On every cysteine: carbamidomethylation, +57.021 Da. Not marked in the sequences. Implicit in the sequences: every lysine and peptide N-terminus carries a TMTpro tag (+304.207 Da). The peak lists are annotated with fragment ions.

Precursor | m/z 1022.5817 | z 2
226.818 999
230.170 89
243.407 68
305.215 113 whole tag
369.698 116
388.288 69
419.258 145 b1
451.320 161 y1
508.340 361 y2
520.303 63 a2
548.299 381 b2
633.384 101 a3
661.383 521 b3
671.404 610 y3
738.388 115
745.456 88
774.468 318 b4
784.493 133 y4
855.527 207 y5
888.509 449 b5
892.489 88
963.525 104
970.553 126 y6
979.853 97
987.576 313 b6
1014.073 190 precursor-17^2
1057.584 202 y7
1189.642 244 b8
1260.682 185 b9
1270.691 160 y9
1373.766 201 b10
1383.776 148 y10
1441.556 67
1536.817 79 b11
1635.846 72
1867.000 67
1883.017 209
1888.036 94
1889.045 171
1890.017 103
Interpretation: NEILNVSDAIYGK [secure, 99%]
Elemental formula: C79[13C]14H152N18[15N]4O28; Calculated mass: 2043.1498 Da; Precursor mass error: -0.4 ppm; Matched intensity: 67%; Cleavages seen: 12 of 12; From protein: Nicotinate-nucleotide adenylyltransferase (Bd2547, Q6MK64); Protein positions: 231-243; Neutral mass: 2043.149 Da

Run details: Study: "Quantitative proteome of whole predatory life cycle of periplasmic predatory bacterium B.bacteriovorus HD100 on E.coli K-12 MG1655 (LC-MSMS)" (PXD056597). Source organism: Bdellovibrio bacteriovorus HD100. The peptides result from digestion with trypsin. MS instrument: Orbitrap Fusion Lumos.